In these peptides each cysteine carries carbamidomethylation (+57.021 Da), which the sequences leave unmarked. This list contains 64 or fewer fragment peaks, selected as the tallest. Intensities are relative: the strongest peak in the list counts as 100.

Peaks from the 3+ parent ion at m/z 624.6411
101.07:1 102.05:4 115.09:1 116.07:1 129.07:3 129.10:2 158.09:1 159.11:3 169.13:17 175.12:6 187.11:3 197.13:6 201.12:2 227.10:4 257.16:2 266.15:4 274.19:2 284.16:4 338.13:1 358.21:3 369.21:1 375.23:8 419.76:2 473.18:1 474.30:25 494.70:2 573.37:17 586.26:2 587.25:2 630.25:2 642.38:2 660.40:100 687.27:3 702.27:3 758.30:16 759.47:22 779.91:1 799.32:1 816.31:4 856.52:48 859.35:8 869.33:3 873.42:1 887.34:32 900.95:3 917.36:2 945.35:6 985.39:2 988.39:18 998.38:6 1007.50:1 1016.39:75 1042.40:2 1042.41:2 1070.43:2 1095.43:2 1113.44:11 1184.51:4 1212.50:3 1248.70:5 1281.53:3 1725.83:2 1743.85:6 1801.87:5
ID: AGEEERGDGDPVSVVTVR
ID confidence: 99%
Mods: none; Molecular formula: C76H126N24O31; Explained intensity: 77%; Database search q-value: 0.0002; Measured neutral mass: 1870.901 Da; Stretches of unproven order: E3-D10
Labelled peaks:
101.07 1 a2
102.05 4 imm. E
115.09 1 ?
116.07 1 ?
129.07 3 b2
129.10 2 ?
158.09 1 y1-17
159.11 3 internal-VS-28
169.13 17 internal-PV-28
175.12 6 y1
187.11 3 internal-VS
197.13 6 internal-PV
201.12 2 internal-VT
227.10 4 ?
257.16 2 y2-17
266.15 4 internal-PVS-18
274.19 2 y2
284.16 4 internal-PVS
338.13 1 ?
358.21 3 y3-17
369.21 1 ?
375.23 8 y3
419.76 2 y8-18^2
473.18 1 ?
474.30 25 y4
494.70 2 ?
573.37 17 y5
586.26 2 ?
587.25 2 ?
630.25 2 ?
642.38 2 ?
660.40 100 y6
687.27 3 ?
702.27 3 ?
758.30 16 ?
759.47 22 y7
779.91 1 ?
799.32 1 ?
816.31 4 ?
856.52 48 y8
859.35 8 ?
869.33 3 ?
873.42 1 ?
887.34 32 ?
900.95 3 y17^2
917.36 2 ?
945.35 6 ?
985.39 2 ?
988.39 18 a10
998.38 6 b10-18
1007.50 1 ?
1016.39 75 b10
1042.40 2 ?
1042.41 2 ?
1070.43 2 ?
1095.43 2 b11-18
1113.44 11 b11
1184.51 4 a12
1212.50 3 b12
1248.70 5 ?
1281.53 3 b13-18
1725.83 2 y16-18
1743.85 6 y16
1801.87 5 ?

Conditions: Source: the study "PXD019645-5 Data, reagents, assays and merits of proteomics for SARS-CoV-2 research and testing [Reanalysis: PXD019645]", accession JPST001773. Proteins were subjected to digestion with trypsin. Data were collected on Orbitrap Fusion Lumos.